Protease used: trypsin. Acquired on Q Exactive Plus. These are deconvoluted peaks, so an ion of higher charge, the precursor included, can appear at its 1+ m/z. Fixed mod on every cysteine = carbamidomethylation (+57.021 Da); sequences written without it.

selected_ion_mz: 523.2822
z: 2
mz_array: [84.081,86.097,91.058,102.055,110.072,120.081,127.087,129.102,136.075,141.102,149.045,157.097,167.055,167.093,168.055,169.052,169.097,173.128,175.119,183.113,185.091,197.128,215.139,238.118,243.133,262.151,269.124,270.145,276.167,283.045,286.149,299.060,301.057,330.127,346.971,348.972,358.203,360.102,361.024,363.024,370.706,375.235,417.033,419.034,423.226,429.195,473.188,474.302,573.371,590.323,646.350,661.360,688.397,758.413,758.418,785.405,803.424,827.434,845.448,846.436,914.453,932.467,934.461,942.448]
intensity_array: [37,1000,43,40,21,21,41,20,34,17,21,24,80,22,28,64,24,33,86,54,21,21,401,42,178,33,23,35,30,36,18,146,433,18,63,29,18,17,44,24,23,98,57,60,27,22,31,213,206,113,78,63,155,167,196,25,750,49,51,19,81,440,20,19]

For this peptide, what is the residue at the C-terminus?
Arginine, R.

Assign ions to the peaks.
{"y1 +R": 175.119, "y2 +T": 276.167, "y3 +V": 375.235, "y4 +V": 474.302, "y5 +V": 573.371, "y6 +D": 688.397, "y7 +D": 803.424, "y8 +E": 932.467, "b2 +IE": 243.133, "b4 +DD": 473.188, "y8-H2O": 914.453, "a2": 215.139, "int(DDV)": 330.127, "int(EDD)": 360.102, "int(DDVV)": 429.195, "imm. L/I": 86.097, "imm. E": 102.055}

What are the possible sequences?
IEDDVVVTR (0.99)

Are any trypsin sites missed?
None were missed.

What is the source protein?
Xaa-Pro aminopeptidase (pepP, A0A069Q0X9), residues 407 to 415; number of other genes with the same peptide: 2.

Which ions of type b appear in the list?
b2 and b4.